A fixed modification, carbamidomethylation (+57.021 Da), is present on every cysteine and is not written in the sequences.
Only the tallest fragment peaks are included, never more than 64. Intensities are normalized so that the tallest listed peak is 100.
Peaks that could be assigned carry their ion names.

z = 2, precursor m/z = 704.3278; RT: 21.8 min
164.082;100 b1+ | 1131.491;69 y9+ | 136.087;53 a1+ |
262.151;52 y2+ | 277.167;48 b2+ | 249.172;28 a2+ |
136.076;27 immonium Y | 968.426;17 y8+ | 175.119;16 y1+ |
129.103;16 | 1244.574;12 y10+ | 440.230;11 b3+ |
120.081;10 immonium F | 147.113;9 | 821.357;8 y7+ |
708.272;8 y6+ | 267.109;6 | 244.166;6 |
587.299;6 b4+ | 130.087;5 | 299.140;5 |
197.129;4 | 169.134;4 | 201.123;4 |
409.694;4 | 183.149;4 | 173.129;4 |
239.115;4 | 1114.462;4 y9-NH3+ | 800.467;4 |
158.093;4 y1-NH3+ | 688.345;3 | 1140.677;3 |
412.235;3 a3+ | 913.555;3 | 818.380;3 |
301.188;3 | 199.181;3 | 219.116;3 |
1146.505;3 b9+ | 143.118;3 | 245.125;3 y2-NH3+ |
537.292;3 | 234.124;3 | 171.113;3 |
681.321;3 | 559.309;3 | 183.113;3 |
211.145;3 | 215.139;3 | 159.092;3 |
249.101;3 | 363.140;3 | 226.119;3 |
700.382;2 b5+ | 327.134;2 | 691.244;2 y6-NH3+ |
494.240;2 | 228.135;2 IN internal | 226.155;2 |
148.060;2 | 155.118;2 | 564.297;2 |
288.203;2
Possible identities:
1) [Delta:H(2)C(2)]-HIYFINCGDSR (prob. 85%)
Mods: an acetaldehyde adduct on the N-terminus; Theoretical neutral mass: 1406.6401 Da; Precursor error: +0.7 ppm; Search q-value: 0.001

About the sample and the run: In terms of species, the sample is from Homo sapiens. The sample: strain: Panc-1; material: pancreatic ductal adenocarcinoma cells; treatment: pull-down with bait Flag-PAI-1; extract: anti-Flag immunoprecipitate. The protein sample was treated with trypsin for digestion. Instrument used: Q Exactive Plus. Fragmentation used: HCD.